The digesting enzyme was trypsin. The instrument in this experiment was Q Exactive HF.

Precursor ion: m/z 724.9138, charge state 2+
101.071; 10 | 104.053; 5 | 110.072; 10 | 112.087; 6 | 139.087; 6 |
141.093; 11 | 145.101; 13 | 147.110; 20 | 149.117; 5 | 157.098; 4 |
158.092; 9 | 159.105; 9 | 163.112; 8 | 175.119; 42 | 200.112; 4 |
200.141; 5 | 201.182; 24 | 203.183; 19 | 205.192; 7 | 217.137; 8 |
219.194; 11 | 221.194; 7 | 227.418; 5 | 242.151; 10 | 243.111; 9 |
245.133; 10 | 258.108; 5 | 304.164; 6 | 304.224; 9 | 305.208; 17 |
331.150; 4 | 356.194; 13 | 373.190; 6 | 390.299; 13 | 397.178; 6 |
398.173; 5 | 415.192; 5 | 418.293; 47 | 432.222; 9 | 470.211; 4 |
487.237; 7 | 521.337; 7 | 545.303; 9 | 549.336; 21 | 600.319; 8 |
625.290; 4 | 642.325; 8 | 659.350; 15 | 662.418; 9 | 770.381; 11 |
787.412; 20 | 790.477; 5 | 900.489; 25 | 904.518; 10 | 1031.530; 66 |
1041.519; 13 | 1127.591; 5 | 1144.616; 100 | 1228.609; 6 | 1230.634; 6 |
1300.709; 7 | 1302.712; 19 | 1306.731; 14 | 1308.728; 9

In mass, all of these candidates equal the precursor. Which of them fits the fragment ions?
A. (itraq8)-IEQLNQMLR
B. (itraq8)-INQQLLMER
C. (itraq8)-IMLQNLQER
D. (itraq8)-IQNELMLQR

C, (itraq8)-IMLQNLQER.

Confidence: 99%
Peak assignments: 175.119: y1 +R; 304.164: y2 +E; 432.222: y3 +Q; 545.303: y4 +L; 659.350: y5 +N; 787.412: y6 +Q; 900.489: y7 +L; 1031.530: y8 +M; 418.293: b1 +(itraq8)-I; 549.336: b2 +M; 662.418: b3 +L; 790.477: b4 +Q; 904.518: b5 +N; 158.092: y1-NH3; 415.192: y3-NH3; 642.325: y5-NH3; 770.381: y6-NH3; 390.299: a1; 521.337: a2; 217.137: int(ML-CO); 242.151: int(LQ); 243.111: int(QN); 245.133: int(ML); 258.108: int(QE); 356.194: int(LQN); 373.190: int(MLQ); 487.237: int(MLQN); 101.071: imm. Q; 104.053: imm. M; 112.087: imm. R-NH3